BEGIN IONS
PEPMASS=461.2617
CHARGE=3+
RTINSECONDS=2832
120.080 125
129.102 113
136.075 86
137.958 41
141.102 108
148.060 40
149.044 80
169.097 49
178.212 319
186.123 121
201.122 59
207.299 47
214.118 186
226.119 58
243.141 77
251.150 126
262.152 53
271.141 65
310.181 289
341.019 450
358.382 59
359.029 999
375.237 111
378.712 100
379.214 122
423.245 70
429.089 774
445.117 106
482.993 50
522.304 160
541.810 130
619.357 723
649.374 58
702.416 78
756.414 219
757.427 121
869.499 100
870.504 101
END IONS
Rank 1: GK[+114.0429]NVIHPFLSR
Est. probability: 0.99
Modifications: a diglycine remnant of ubiquitin on K2
Molecular formula: C62H100N20O16
Mass error: +0.5 ppm
Matched intensity: 32%
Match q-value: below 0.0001
From protein: Valine--tRNA ligase (VARS1, P26640)
Protein positions: 561-571
Species: Homo sapiens
Observed mass: 1380.763 Da
Residues whose order the peaks leave open: G1-K2, N3-V4, S10-R11
Fragment ions:
ion	m/z
immonium F	120.08
y2	262.15
y5 2+	310.18
y3	375.24
y6 2+	378.71
y4	522.30
y9 2+	541.81
y5	619.36
y6	756.41
y7	869.50
y7 isotope	870.50

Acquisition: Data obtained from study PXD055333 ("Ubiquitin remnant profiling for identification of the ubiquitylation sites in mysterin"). Sample from Homo sapiens. Experimental condition: strain: HEK293T; material: cells; genotype: mysterin RING finger mutant (H4014N) overexpression; extract: K-ε-GG ubiquitin remnant peptide enrichment. Proteins were proteolysed with trypsin. Fragmentation was carried out by HCD, with Orbitrap Fusion Lumos as the instrument.